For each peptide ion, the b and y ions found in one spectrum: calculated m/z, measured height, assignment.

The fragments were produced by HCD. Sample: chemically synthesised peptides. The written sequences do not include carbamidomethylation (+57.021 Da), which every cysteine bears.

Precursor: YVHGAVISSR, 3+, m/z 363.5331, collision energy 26
175.095 2 y3++
175.119 9 y1
231.637 5 y4++
262.151 10 y2
349.183 100 y3
400.198 6 b3
413.730 6 y8++
414.224 2 b8++
457.219 5 b4
462.267 33 y4
463.264 6 y9++
528.257 33 b5
561.336 2 y5
627.325 30 b6
689.394 5 y7

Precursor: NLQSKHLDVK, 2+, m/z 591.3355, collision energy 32
147.113 100 y1
246.181 79 y2
356.193 23 b3
361.208 19 y3
468.749 21 b8++
474.292 16 y4
477.772 17 y8++
611.351 22 y5
826.478 48 y7
936.490 75 b8
954.537 28 y8

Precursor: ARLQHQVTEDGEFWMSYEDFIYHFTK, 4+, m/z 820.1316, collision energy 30
147.113 7 y1
248.160 7 y2
303.677 2 b5++
367.706 48 b6++
395.229 14 y3
417.241 16 b7++
467.764 6 b8++
469.288 6 b4
478.255 5 y7++
532.288 30 y4
535.769 2 y8++
566.606 2 b14+++
589.799 14 b10++
600.290 3 y9++
606.347 24 b5
618.310 12 b11++
639.297 2 b16+++
681.822 6 y10++
682.831 100 b12++
695.351 26 y5
725.338 9 y11++
734.406 10 b6
756.365 95 b13++
790.858 8 y12++
808.435 14 y6
833.474 11 b7
849.405 33 b14++
914.925 16 b15++
934.522 3 b8
955.504 12 y7
958.441 11 b16++
1050.464 5 y16++
1063.564 4 b9
1070.531 22 y8
1162.008 7 b19++
1199.573 19 y9
1223.023 3 y19++
1235.542 3 b20++
1362.636 9 y10
1364.655 8 b12
1449.668 18 y11
1511.724 6 b13
1580.709 6 y12

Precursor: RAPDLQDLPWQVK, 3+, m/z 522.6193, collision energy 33
147.113 7 y1
220.616 2 b4++
228.146 8 b2
246.181 5 y2
277.158 9 b5++
329.190 33 y5++
341.188 6 b6++
374.240 11 y3
385.732 1 y6++
398.701 6 b7++
440.225 100 b4
553.309 46 b5
560.319 16 y4
657.372 99 y5
681.368 8 b6
770.456 10 y6
796.395 90 b7
885.483 22 y7
909.479 10 b8
1013.541 1 y8

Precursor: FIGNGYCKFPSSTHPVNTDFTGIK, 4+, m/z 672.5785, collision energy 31
147.113 28 y1
260.197 6 y2
261.160 28 b2
317.218 12 y3
418.266 9 y4
534.270 9 y15+++
546.290 25 y10++
565.334 19 y5
598.287 6 b16+++
614.820 12 y11++
665.344 3 y12++
679.335 6 y18+++
680.361 6 y6
708.859 6 y13++
752.376 9 y14++
752.697 6 y20+++
781.409 9 y7
790.711 6 y21+++
791.032 9 b21+++
800.902 59 y15++
809.718 66 y22+++
810.039 100 b22+++
847.413 16 y23+++
847.734 16 b23+++
874.436 22 y16++
895.452 25 y8
938.484 6 y17++
940.435 6 b8
994.520 9 y9
1018.499 9 y18++
1091.573 75 y10
1228.632 3 y11

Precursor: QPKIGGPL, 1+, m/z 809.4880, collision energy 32
226.119 10 b2
229.155 29 y2
286.176 14 y3
343.198 14 y4
354.214 17 b3
456.282 18 y5
467.298 28 b4
584.377 100 y6
678.393 13 b7
681.429 18 y7